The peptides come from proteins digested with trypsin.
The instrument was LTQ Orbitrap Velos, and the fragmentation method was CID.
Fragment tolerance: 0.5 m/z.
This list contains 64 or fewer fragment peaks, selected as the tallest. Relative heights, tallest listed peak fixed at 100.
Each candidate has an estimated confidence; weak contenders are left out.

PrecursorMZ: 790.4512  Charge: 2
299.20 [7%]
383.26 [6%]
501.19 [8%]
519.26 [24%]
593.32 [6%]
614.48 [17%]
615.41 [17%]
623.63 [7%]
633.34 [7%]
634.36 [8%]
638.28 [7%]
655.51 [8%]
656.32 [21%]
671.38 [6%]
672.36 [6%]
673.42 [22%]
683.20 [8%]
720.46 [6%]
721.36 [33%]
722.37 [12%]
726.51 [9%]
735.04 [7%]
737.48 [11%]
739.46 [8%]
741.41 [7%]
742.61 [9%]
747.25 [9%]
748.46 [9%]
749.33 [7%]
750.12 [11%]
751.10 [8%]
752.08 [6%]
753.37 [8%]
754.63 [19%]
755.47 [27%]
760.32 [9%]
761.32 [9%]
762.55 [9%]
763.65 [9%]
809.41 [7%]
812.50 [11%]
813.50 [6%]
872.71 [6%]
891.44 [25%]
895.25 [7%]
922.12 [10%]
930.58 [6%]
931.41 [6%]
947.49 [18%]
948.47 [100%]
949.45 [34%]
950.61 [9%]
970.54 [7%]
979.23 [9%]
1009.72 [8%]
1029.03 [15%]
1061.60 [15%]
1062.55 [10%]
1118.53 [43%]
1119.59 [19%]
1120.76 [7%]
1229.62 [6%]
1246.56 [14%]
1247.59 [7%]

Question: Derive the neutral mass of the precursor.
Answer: Evaluating 2 × (m/z − 1.00728) gives 1578.888 Da.

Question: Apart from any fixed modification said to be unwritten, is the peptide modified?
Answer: Yes. What should be reported: a heavy SILAC label on R14 and a heavy SILAC label on K15.

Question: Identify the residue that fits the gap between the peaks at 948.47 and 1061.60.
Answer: The difference is 113.13, which corresponds to leucine or isoleucine (L/I), residue mass 113.08.

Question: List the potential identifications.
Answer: SFVQGLGVASDVVR[Label:13C(6)15N(4)]K[Label:13C(6)15N(2)], secure

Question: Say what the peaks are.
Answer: y5 634.36, y6 721.36, y8 891.44, y9 948.47, y10 1061.60, y11 1118.53, y12 1246.56, y13++ 673.42, y9-H2O 930.58, y9-NH3 931.41, y12-NH3 1229.62, b5-H2O 501.19, b7-H2O 671.38, b7-NH3 672.36, a8 760.32, y4 or b5 519.26, y6 iso1 722.37, y9 iso1 949.45, y10 iso1 1062.55, y11 iso1 1119.59, y12 iso1 1247.59

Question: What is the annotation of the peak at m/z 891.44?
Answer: The ion y8 accounts for m/z 891.44: the last 8 residues (VASDVVRK), charge 1+.

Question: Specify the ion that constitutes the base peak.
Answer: That's y9 at m/z 948.47, in other words the last 9 residues (GVASDVVRK), charge 1+.

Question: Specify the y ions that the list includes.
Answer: y5, y6, y8, y9, y10, y11, y12 and y13.

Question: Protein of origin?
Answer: Glypican-1 (GPC1, P35052), residues 222 to 236.